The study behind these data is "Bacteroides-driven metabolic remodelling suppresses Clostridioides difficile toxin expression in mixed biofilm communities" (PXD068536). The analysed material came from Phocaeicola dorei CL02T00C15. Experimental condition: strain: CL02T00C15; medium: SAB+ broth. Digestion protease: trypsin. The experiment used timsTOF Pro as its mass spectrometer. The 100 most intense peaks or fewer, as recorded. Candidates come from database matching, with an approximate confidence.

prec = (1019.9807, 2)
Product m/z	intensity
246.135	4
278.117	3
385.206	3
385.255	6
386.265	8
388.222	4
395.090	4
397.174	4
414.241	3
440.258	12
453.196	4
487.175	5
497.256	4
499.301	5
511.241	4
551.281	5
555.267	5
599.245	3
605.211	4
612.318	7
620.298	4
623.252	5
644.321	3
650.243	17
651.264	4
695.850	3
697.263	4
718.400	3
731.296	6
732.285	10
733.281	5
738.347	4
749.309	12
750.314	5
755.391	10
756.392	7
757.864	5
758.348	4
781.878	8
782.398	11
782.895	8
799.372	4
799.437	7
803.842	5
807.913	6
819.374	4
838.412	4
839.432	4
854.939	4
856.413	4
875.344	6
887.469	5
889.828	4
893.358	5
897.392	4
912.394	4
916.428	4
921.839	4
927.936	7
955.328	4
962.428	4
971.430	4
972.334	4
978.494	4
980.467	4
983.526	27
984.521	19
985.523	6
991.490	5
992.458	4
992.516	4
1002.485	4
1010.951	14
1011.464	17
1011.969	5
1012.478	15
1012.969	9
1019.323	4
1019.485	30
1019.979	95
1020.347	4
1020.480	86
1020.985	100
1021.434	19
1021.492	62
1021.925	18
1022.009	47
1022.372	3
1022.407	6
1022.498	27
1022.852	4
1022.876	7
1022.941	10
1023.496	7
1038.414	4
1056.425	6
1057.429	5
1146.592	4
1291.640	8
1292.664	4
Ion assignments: 385.255 [y_3 +PLR], 499.301 [y_4 +N], 799.437 [y_7 +SNV], 983.526 [y_9 +PS], 1146.592 [y_10 +Y], 487.175 [b_5], 650.243 [b_6 +Y], 749.309 [b_7 +V], 893.358 [b_9 +GS], 1056.425 [b_10 +Y], 731.296 [b_7-H2O], 732.285 [b_7-NH3], 875.344 [b_9-H2O], 1038.414 [b_10-H2O], 1010.951 [precursor-H2O²⁺], 1019.979 [precursor²⁺], 750.314 [b_7 isotope], 984.521 [y_9 isotope], 985.523 [y_9 2nd isotope], 1020.480 [precursor²⁺ isotope], 1020.985 [precursor²⁺ 2nd isotope], 1021.492 [precursor²⁺ 3rd isotope], 1057.429 [b_10 isotope]
Suggested sequence: DAEGNYVGSYPSSNVNPLR
P(correct): 99%
Other possibilities: -
PTMs: none; Chemical formula: C87H131N25O32; Theoretical neutral mass: 2037.9392 Da; Precursor error: +3.8 ppm; Share of listed intensity explained: 50%; Cleavages seen: 8 of 18; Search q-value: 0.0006; Measured neutral mass: 2037.947 Da